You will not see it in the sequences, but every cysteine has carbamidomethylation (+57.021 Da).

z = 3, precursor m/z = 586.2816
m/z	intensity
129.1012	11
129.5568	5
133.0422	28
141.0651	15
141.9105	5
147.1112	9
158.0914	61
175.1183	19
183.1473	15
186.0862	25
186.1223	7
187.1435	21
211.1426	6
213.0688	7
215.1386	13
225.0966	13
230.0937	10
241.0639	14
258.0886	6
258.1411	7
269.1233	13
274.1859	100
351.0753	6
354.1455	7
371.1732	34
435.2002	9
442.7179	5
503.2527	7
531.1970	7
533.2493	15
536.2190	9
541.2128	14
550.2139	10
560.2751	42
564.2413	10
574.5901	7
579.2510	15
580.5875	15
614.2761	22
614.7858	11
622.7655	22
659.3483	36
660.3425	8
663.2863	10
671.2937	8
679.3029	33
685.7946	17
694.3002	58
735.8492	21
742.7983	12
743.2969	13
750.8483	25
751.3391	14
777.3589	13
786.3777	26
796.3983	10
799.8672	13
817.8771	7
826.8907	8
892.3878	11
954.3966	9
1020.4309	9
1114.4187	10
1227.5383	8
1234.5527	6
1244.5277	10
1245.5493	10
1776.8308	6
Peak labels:
147.1112: y1 +K
435.2002: y3 +CQ
564.2413: y4 +E
777.3589: y6 +NV
892.3878: y7 +D
1020.4309: y8 +Q
579.2510: y9(2+) +H
1244.5277: y10 +S
622.7655: y10(2+)
679.3029: y11(2+) +I
735.8492: y12(2+) +I
786.3777: y13(2+) +T
186.0862: b2 +NA
129.1012: y1-H2O
258.1411: y2-NH3
269.1233: b3-H2O
158.0914: a2
133.0422: C(cam) immonium
Peptide call: NATIISHQDNVECQK 0.99
Chemical formula: C71H117N23O27S; Calculated monoisotopic mass: 1755.8210 Da; Intensity explained: 31%; Cleavages seen: 11 of 14; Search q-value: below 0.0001; Precursor neutral mass: 1755.823 Da; Stretches of unproven order: N1-A2, N10-V11, C13-Q14

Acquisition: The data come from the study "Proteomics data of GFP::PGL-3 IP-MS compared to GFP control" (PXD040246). Species: Caenorhabditis elegans. Sample details: material: embryos; treatment: heat stress (26 °C); extract: GFP-Trap immunoprecipitation. The sample was digested using trypsin. MS instrument: Orbitrap Exploris 480 | fragmentation: HCD.